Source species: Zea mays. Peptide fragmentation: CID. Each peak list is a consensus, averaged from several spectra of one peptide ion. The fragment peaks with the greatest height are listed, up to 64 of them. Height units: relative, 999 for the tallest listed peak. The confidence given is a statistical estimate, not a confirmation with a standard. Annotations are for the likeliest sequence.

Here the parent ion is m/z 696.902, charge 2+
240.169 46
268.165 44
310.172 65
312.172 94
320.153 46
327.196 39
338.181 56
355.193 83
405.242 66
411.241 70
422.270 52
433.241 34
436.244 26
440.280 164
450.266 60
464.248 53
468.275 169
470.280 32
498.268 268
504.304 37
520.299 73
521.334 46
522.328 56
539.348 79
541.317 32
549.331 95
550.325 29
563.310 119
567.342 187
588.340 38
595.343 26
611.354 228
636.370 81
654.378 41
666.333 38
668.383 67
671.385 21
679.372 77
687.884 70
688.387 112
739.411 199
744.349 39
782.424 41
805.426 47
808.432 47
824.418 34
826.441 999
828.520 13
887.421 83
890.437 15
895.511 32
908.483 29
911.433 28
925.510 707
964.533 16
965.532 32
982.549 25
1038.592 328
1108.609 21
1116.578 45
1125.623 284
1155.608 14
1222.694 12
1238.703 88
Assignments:
y7+ 826.441
y8+ 925.510
y9+ 1038.592
y10+ 1125.623
y4+ 498.268
y5+ 611.354
y6+ 739.411
b6+ 567.342
b5+ 468.275
a5+ 440.280
y10++ 563.310
precursor-H2O++ M+1 688.387
b6-H2O+ 549.331
y2+ 312.172
y11+ 1238.703
b4+ 355.193
a6+ 539.348
y3+ 411.241
precursor-H2O++ 687.884
y12++ 668.383
b5-H2O+ 450.266
y7-H2O+ 808.432
a3+ 240.169
b3+ 268.165
b7+ 654.378
b8+ 782.424
a4+ 327.196
b9+ 895.511
b6-H2O+ M+1 550.325
y8-NH3+ 908.483
b10+ 982.549
b10-H2O+ 964.533
Proposed peptide: GPLSLVSQLSVHR
How sure: 0.99
Not ruled out: none
Theoretical neutral mass: 1391.7885 Da; Residues whose order the peaks leave open: H12-R13